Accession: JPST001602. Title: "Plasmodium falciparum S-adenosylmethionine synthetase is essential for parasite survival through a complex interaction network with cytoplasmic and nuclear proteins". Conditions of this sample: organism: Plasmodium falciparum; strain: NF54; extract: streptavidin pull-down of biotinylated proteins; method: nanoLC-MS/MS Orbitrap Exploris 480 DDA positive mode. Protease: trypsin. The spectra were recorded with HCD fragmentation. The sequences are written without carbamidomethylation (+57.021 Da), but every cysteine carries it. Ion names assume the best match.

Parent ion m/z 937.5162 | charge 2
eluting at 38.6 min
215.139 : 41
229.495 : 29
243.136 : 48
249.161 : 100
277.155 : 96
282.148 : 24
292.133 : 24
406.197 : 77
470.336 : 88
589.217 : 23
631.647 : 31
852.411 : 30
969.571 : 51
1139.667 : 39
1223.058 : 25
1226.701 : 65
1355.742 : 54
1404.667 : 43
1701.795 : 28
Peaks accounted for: 470.336: y4, 969.571: y8, 1139.667: y10, 1226.701: y11, 1355.742: y12, 277.155: b2, 406.197: b3, 249.161: a2, 215.139: LE-28 internal, 243.136: LE internal
Possible sequences:
1. YLELESGIELEQPLIK - 0.90
Molecular formula: C86H140N18O28 | Explained intensity: 72% | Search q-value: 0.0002 | Measured neutral mass: 1873.018 Da | Residues whose order the peaks leave open: Y1-L2, G7-I8, E9-Q12, P13-K16